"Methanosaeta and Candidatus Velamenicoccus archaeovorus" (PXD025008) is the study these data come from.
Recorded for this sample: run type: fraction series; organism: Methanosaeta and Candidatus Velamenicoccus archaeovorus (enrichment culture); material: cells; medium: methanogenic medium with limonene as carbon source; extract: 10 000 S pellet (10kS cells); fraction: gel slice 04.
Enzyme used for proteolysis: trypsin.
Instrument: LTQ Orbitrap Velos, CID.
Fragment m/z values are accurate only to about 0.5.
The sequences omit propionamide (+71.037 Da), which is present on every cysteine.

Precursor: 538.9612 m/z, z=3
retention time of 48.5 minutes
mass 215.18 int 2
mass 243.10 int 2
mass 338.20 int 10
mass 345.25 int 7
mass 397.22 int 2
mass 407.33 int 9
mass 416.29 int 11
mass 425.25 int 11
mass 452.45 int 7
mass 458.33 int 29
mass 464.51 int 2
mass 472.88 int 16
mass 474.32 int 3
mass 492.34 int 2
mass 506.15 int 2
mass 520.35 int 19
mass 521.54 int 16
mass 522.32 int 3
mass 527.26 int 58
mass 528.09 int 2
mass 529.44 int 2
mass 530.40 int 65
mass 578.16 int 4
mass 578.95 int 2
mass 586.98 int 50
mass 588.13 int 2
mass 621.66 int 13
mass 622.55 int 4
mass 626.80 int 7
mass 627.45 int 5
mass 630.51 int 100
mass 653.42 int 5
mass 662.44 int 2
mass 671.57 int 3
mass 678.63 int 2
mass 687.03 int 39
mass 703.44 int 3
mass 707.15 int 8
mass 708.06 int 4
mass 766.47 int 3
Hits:
1. EILSLDIKDNEAVR, 99%
Modifications: none | Chemical formula: C69H119N19O25 | Theoretical neutral mass: 1613.8625 Da | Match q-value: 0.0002
Marked peaks: 630.51 [y11++], 530.40 [y9++], 586.98 [y10++], 687.03 [y12++], 458.33 [y12+++], 472.88 [y8++], 621.66 [y11-H2O++ or y11-NH3++], 416.29 [y7++], 425.25 [b4-H2O], 338.20 [b3-H2O], 407.33 [y7-H2O++], 345.25 [y3], 653.42 [b6-H2O], 766.47 [b7-H2O], 474.32 [y4], 703.44 [y6], 243.10 [b2]